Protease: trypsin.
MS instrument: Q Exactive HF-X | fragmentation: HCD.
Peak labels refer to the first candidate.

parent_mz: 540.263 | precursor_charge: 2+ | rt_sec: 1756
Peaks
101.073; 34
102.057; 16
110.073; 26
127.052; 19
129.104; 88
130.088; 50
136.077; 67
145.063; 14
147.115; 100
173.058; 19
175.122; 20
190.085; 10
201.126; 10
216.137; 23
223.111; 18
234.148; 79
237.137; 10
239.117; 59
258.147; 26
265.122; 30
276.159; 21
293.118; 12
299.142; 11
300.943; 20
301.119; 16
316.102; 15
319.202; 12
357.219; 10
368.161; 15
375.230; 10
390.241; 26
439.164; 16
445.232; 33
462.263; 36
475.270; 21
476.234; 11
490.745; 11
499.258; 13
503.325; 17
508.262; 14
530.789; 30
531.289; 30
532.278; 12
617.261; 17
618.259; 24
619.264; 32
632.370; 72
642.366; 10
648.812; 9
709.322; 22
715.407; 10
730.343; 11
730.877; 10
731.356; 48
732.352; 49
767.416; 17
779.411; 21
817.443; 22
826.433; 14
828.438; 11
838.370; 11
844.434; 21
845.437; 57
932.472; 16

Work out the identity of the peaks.
101.073 is immonium Q, 102.057 is immonium E, 129.104 is y1-H2O, 130.088 is y1-NH3, 145.063 is a2, 147.115 is y1, 173.058 is b2, 258.147 is y2-H2O, 276.159 is y2, 301.119 is b3, 357.219 is y3-H2O, 375.230 is y3, 445.232 is y4-NH3, 462.263 is y4, 508.262 is parent-CH4SO 2+, 618.259 is b6, 632.370 is y6, 715.407 is y7-CH4SO, 779.411 is y7

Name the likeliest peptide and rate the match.
GDQM[Oxidation]GLSVEK
Assignment confidence: 99%